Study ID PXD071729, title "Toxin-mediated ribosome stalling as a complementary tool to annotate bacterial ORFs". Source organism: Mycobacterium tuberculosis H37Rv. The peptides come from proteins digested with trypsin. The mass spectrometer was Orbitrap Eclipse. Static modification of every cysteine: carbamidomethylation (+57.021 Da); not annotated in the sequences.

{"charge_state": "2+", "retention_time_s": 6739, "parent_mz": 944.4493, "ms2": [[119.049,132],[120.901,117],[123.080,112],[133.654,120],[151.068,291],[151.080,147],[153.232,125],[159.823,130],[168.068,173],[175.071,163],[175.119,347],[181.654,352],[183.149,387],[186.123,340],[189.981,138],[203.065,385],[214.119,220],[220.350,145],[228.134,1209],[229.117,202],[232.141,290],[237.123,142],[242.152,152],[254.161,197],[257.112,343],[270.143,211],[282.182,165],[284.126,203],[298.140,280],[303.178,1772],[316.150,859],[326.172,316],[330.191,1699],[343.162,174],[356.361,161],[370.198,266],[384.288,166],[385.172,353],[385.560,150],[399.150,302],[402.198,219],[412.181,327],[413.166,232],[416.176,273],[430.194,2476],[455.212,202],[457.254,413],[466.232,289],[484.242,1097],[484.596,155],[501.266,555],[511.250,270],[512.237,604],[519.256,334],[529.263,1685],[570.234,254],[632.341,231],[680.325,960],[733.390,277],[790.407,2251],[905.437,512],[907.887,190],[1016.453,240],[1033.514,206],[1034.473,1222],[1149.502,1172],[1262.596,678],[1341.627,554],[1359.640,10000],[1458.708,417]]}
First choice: SDLNVPLDEDGTITDAGR, 0.99
Molecular formula: C77H126N22O33
Calculated monoisotopic mass: 1886.8858 Da
Mass error: -0.9 ppm
Backbone bonds with an ion: 15 of 17
Protein: Phosphoglycerate kinase (pgk, P9WID1)
Observed mass: 1886.884 Da
What each peak is:
175.071: a2
175.119: y1
186.123: int(NV-28)
203.065: b2
214.119: int(NV)
228.134: int(LN)
229.117: int(DL)
232.141: y2
298.140: b3-18
303.178: y3
316.150: b3
326.172: int(PLD)
343.162: int(DLN)
402.198: a4
412.181: b4-18
413.166: b4-17
430.194: b4
455.212: int(PLDE)
501.266: a5
511.250: b5-18
512.237: b5-17
519.256: y5
529.263: b5
632.341: y6
680.325: y13^2+
733.390: y7
790.407: y8
905.437: y9
1034.473: y10
1149.502: y11
1262.596: y12
1341.627: y13-18
1359.640: y13
1458.708: y14